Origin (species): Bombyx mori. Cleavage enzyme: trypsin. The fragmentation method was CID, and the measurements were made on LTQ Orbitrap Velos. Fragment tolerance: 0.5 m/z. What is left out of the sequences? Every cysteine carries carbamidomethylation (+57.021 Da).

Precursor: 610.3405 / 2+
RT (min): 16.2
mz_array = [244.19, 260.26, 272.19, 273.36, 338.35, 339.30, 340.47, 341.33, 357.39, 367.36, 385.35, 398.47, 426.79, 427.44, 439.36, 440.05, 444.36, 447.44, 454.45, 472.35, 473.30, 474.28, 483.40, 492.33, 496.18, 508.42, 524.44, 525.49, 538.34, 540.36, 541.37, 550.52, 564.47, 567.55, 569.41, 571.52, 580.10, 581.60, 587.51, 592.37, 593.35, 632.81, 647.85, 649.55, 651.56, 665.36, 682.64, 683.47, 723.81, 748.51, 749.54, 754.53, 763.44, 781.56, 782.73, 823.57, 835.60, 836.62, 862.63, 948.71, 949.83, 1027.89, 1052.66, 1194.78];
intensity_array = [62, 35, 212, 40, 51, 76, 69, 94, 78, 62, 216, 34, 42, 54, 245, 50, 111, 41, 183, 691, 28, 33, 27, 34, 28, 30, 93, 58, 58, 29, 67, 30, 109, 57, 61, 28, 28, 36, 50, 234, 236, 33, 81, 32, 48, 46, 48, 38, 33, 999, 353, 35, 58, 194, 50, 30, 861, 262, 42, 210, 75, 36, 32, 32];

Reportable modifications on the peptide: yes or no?
No modifications to list.

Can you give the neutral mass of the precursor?
It is 1218.666 Da, since (m/z − 1.00728) × 2 gives that value.

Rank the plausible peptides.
{"GDVLSPLVTYR": "99%"}

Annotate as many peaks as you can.
a3+	244.19
b3+	272.19
y2+	338.35
a4+	357.39
b4-H2O+	367.36
b4+	385.35
y3+	439.36
a5+	444.36
b5-H2O+	454.45
b5+	472.35
b5+ iso1	473.30
y9++	524.44
y4+	538.34
a6+	541.37
b6+	569.41
y5+	651.56
y6+	748.51
y6+ iso1	749.54
b8+	781.56
b8+ iso1	782.73
y7+	835.60
y7+ iso1	836.62
y8+	948.71
y8+ iso1	949.83